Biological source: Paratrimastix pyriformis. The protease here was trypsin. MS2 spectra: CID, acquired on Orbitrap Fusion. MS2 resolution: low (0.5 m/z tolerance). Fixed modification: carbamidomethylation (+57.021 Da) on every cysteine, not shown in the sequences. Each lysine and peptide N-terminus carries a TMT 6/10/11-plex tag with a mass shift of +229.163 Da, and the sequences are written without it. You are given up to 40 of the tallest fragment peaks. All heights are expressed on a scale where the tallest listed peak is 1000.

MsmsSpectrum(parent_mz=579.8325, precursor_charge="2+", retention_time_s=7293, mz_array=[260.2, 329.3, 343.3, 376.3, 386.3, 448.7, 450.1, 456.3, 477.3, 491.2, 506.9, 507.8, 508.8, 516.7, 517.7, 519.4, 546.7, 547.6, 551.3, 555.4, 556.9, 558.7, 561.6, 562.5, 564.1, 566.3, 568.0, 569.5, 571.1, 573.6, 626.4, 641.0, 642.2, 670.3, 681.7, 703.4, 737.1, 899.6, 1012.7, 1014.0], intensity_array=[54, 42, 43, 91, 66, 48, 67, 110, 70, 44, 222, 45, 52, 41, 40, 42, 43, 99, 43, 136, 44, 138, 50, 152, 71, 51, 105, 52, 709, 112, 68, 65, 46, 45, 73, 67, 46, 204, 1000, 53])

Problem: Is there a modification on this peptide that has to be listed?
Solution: None to report.

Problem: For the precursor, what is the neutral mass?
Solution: 1157.650 Da; that is (m/z − 1.00728) times 2.

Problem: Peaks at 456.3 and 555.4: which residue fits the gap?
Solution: The difference is 99.1, which corresponds to valine (V), residue mass 99.1.

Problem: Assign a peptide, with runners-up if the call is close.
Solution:
* LLVDDNLQ (99%)

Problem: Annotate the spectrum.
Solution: b7+ at 1012.7; precursor-H2O++ at 571.1; b6+ at 899.6; b3+ at 555.4; b2+ at 456.3; y6+ at 703.4; y2+ at 260.2; b4+ at 670.3; b1+ at 343.3

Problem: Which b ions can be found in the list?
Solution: b1, b2, b3, b4, b6 and b7.

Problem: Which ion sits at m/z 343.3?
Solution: m/z 343.3 represents b1+, namely the first residue (L), charge 1+.